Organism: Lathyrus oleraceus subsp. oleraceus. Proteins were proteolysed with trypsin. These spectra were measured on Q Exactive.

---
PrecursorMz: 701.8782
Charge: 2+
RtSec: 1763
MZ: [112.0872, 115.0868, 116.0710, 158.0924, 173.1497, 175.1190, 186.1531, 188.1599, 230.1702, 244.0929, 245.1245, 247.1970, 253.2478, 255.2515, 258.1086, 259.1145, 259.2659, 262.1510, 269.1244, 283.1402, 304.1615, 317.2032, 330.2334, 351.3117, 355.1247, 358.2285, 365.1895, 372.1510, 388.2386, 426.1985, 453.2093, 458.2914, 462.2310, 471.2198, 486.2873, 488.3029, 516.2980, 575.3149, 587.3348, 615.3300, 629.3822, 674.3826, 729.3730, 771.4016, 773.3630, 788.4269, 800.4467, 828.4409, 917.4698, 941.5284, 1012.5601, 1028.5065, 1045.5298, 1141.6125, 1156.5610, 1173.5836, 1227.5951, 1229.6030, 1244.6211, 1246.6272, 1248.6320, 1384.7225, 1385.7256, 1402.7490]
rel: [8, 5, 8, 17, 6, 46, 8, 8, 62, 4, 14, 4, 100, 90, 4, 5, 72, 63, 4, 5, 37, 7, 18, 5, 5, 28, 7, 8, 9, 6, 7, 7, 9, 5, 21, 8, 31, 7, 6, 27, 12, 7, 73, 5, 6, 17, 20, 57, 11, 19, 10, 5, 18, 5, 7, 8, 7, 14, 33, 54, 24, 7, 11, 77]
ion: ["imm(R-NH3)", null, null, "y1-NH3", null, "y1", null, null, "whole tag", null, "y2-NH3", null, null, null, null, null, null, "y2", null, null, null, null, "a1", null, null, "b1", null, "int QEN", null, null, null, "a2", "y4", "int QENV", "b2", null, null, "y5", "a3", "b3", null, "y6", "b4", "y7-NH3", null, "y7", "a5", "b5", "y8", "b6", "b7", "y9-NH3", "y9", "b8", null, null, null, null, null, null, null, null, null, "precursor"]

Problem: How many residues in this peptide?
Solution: The peptide has 10 residues.

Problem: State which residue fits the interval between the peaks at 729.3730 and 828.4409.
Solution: The match is valine (V): gap 99.0679, residue mass 99.0684.

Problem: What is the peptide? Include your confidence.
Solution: [TMT6plex]-QQENVLAESR
Chance of being right: 99%
Lower-ranked matches: -

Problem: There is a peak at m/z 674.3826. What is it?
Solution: The peak at m/z 674.3826 belongs to y6, i.e. the last 6 residues (VLAESR), charge 1+.

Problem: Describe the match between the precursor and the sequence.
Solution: Calculation gives m/z 701.8780, hence an error of +0.2 ppm.